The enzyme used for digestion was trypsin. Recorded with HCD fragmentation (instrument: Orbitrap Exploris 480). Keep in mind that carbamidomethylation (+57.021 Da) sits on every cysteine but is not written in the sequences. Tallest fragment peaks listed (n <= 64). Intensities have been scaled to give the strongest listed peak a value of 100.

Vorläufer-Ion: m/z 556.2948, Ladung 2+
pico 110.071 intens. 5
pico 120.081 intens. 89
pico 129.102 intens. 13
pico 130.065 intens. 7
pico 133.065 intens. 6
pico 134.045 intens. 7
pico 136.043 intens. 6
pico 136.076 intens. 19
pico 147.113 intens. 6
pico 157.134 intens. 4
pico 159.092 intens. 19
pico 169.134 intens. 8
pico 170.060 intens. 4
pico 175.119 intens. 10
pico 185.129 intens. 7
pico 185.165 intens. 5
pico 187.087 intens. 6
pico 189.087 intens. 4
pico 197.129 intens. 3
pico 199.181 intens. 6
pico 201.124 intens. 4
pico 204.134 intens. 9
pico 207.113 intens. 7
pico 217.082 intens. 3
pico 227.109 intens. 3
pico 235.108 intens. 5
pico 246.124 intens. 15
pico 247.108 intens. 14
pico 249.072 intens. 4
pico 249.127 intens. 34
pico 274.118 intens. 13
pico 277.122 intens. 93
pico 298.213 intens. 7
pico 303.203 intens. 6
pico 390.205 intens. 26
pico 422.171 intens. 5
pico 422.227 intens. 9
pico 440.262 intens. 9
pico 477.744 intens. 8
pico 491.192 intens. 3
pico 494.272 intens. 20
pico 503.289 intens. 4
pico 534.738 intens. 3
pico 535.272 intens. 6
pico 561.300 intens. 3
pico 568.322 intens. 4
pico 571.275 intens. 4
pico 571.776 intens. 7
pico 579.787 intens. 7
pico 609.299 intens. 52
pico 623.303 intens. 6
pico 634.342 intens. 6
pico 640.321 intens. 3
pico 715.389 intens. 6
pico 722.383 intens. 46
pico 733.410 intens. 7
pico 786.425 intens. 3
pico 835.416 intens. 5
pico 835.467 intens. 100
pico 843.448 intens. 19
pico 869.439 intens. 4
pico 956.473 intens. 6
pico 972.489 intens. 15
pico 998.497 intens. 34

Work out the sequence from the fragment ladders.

The precursor at m/z 556.2948 with charge 2+ has a neutral mass of 1110.575 Da.

y-ion ladder, read starting at the C-terminus, from H2O plus a proton (19.018):
y1 175.119: +156.101 = R
y? 494.272: +319.153 = a gap (could be R + Y, in either order)
y? 609.299: +115.027 = D
y? 722.383: +113.084 = L/I
y? 835.467: +113.084 = L/I
y? 998.497: +163.030 = M(+31.99)
Remainder from the last y ion to MH+: 113.09 = L/I

Series: b; read from: N-terminus; start: a proton (1.007):
b2 277.122: +276.115 = a gap (could be E + F, in either order)
b3 390.205: +113.083 = L/I
b4 503.289: +113.084 = L/I

Sequence with mass gaps: LM[+31.9898]LLD(319.153 Da)R. L is written for L/I.

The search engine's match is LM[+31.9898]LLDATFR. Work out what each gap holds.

319.153 Da is ATF, whose residues add up to 319.153.
Total: 1110.574 Da calculated, 1110.575 Da from the precursor.

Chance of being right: 0.90
Peak identities: 835.467 y7+, 277.122 b2+, 120.081 Imm-F, 609.299 y5+, 722.383 y6+, 249.127 a2+, 998.497 y8+, 390.205 b3+, 494.272 y4+, 175.119 y1+, 503.289 b4+